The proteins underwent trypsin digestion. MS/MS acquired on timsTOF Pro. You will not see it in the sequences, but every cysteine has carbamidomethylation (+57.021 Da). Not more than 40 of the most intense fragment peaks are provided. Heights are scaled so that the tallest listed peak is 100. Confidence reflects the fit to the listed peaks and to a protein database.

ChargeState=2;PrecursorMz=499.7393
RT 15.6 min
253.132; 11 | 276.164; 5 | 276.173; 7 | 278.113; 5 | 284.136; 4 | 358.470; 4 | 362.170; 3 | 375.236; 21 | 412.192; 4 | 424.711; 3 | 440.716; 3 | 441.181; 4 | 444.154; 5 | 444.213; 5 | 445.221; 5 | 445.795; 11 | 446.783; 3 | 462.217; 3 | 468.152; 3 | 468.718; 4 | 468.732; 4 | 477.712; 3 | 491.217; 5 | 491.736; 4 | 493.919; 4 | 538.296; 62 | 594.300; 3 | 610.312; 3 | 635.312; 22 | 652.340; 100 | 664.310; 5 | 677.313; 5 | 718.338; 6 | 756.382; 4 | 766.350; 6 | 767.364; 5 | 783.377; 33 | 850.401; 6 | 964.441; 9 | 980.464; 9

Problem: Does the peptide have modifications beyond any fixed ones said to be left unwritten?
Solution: No modifications to list.

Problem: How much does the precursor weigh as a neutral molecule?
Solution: It comes to 997.464 Da, via (m/z − 1.00728) × 2.

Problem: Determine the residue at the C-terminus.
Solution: It is arginine (R).

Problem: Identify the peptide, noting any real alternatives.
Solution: {"GGTMNYVTR": "99%"}

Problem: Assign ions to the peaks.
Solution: 652.340 (y5), 538.296 (y4), 783.377 (y6), 635.312 (y5-NH3), 375.236 (y3), 766.350 (y6-NH3), 276.164 (y2), 278.113 (int. NY), 444.154 (b5-NH3), 462.217 (y8-H2O++)

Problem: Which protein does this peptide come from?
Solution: TonB-dependent receptor (CCNA_00210, A0A0H3C4Q2), residues 160 to 168.

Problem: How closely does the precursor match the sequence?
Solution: theoretical_mz=499.7398; error=-1.1 ppm.

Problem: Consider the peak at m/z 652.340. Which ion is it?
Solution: m/z 652.340: y5, the last 5 residues (NYVTR), charge 1+.